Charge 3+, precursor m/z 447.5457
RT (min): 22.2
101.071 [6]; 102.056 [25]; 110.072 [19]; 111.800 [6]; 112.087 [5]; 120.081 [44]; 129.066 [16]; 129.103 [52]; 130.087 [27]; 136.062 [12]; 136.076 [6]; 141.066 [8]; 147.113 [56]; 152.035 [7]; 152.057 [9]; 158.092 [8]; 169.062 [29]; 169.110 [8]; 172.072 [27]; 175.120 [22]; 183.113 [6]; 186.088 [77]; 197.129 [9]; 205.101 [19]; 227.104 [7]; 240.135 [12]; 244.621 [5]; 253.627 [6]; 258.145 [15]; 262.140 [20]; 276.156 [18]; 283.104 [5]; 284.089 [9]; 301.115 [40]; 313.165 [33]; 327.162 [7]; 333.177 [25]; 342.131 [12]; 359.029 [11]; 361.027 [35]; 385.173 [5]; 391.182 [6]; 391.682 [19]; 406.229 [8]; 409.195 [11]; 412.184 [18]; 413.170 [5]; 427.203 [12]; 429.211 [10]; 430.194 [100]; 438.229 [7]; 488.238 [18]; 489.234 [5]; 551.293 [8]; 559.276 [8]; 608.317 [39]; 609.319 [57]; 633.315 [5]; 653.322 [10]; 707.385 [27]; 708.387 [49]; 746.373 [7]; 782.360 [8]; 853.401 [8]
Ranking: {"HRDPFEAPEDK": "99%"}
Theoretical neutral mass: 1339.6157 Da
Intensity explained: 35%
Cleavages seen: 8 of 10
Organism: Homo sapiens
Precursor neutral mass: 1339.615 Da
Order not shown by the fragments: H1-D3
Labelled peaks: 102.056 imm E; 110.072 imm H; 112.087 imm R-NH3; 120.081 imm F; 129.103 y1-H2O+; 130.087 y1-NH3+; 147.113 y1+; 205.101 b3++; 244.621 y4++; 253.627 b4++; 262.140 y2+; 276.156 b2-H2O+; 327.162 b5++; 342.131 PED internal; 391.182 y3+; 391.682 b6++; 409.195 b3+; 413.170 APED internal; 427.203 b7++; 488.238 y4+; 559.276 y5+; 653.322 b5+; 782.360 b6+; 853.401 b7+

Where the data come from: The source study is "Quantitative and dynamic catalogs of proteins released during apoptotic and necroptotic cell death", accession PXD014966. This sample is of Homo sapiens origin. The sample: treatment: vehicle (DMSO); time: 7 h; method: label-free. The peptides result from digestion with trypsin. The experiment used HCD for fragmentation.